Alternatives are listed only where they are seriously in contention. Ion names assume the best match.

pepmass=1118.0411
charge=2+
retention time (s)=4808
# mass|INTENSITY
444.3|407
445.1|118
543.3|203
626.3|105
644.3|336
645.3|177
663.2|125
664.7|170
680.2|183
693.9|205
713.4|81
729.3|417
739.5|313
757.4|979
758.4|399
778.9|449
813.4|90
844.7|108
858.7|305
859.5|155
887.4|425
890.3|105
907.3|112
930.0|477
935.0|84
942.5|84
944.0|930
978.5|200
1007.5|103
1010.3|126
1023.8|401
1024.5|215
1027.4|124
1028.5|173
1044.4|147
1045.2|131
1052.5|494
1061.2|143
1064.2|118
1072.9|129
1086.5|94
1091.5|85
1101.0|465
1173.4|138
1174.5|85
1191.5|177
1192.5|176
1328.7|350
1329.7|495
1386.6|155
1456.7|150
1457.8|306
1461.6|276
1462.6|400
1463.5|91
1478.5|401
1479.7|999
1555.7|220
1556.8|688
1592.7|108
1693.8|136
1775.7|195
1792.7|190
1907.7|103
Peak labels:
- y6, 680.2
- y9 +GAV, 907.3
- y10 +H, 1044.4
- y14, 1478.5
- b2 +[TMT6plex]-VD, 444.3
- b3 +V, 543.3
- b4 +T, 644.3
- b5 +L, 757.4
- b8 +PSS, 1028.5
- b9 +Y, 1191.5
- b10 +H, 1328.7
- b10^2, 664.7
- b12 +GA, 1456.7
- b13 +V, 1555.7
- y6-17, 663.2
- y9-17, 890.3
- y10-17, 1027.4
- y14-17, 1461.6
- b4-18, 626.3
- b5-18 or y14^2, 739.5
- b15^2 or y17-18^2, 887.4
- b4 iso1, 645.3
- b5 iso1, 758.4
Likeliest peptide: [TMT6plex]-VDVTLPSSYHGAVC[Carbamidomethyl]GLC[Carbamidomethyl]GN [0.99]
Calculated monoisotopic mass: 2234.0663 Da; Mass error: +0.6 ppm; Explained intensity: 37%; Backbone bonds with an ion: 9 of 18; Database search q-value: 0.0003; Protein match: IgGFc-binding protein (FCGBP, Q9Y6R7); Peptide ends: one end was not made by the enzyme

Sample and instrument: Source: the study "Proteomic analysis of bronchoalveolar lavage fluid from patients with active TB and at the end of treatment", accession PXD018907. Organism of origin: Homo sapiens. Digestion protease: trypsin. Instrument: Orbitrap Fusion Lumos, CID. Fragment masses are of low resolution, good to about 0.5 m/z.